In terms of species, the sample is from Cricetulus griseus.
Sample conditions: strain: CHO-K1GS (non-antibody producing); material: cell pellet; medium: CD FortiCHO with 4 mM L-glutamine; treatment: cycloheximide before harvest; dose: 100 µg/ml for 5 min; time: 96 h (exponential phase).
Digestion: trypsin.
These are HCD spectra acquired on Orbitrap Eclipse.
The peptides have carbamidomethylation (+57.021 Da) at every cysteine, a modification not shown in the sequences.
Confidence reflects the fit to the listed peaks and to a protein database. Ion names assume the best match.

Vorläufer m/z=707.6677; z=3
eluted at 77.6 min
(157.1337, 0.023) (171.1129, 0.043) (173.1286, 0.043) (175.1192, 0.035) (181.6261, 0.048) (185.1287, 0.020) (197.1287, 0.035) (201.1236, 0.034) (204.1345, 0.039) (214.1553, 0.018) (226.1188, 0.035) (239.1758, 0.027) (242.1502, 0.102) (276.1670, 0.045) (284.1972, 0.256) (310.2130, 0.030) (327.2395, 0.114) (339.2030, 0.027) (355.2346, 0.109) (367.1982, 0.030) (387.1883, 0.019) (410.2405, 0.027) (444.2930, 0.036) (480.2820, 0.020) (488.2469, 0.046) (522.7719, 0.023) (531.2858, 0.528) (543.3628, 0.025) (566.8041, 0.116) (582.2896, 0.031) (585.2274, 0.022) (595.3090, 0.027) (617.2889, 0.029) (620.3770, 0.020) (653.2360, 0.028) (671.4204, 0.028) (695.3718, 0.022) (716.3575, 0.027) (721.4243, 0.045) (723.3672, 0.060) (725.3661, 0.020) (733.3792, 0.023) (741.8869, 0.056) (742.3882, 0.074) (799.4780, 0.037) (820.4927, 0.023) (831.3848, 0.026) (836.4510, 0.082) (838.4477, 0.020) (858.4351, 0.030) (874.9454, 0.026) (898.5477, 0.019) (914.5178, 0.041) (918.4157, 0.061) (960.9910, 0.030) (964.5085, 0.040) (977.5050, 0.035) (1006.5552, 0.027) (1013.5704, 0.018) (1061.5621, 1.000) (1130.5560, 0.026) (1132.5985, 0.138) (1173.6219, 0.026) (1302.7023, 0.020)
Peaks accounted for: {"y1 +R": 175.1192, "y2 +T": 276.1670, "y4 +PD": 488.2469, "y5 +E": 617.2889, "y6 +V": 716.3575, "y7 +D": 831.3848, "y8 +S": 918.4157, "b2 +AL": 185.1287, "a2": 157.1337}
Interpretation: ALPSFPTSECISDVEPDTR
How sure: 90%
Could also be: none close
Calculated monoisotopic mass: 2119.9732 Da
Precursor error: +3.8 ppm
Probable second peptide in the scan: LGLAPQIQDLYGK (2+, m/z 708.40): b2 171.1129, y2 204.1345, b3 284.1972, b4 355.2346, y3 367.1982, y4 480.2820, y5 595.3090, y6 723.3672, y7 836.4510, y8 964.5085, y9 1061.5621, y10 1132.5985, y12 1302.7023